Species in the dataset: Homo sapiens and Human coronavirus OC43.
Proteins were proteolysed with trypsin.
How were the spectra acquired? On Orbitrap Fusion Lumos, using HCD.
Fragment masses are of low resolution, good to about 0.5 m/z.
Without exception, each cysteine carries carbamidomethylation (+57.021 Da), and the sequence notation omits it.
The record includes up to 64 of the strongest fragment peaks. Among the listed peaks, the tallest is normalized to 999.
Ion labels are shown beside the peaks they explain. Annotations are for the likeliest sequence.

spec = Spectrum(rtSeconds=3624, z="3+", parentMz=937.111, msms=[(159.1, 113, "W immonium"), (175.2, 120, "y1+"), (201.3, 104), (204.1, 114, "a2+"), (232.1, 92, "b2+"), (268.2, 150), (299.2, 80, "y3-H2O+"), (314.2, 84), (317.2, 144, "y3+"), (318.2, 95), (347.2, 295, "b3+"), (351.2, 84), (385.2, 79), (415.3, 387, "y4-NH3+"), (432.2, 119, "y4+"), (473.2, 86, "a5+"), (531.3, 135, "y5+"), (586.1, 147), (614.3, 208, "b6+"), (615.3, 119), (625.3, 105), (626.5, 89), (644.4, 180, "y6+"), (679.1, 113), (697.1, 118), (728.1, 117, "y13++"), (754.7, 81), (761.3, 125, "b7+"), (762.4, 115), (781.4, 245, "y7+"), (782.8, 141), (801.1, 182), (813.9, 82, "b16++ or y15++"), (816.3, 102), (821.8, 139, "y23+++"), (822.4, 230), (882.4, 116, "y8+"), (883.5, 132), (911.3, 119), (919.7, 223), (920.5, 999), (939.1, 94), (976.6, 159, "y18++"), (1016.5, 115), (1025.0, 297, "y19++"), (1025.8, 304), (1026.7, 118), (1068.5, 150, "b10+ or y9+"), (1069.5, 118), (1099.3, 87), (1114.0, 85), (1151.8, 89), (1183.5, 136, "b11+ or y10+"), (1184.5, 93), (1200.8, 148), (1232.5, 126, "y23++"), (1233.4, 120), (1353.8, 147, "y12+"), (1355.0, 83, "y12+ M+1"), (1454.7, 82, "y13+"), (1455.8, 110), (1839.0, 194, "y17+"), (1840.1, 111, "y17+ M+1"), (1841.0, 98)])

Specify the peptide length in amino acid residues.
It has 26 residues.

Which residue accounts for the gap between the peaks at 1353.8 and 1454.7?
gap=100.9; residue=threonine (T); residue mass=101.0

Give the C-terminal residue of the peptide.
The residue is arginine (R).

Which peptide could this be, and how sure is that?
#1 CADPGLM(+15.99)PLPDTATGLDWTHLVDAAR, probability 0.99

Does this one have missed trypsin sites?
No missed sites.

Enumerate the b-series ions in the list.
b2, b3, b6 and b7.

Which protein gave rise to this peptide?
Signal-induced proliferation-associated 1-like protein 2 (SIPA1L2, Q9P2F8, Homo sapiens), residues 1559 to 1584.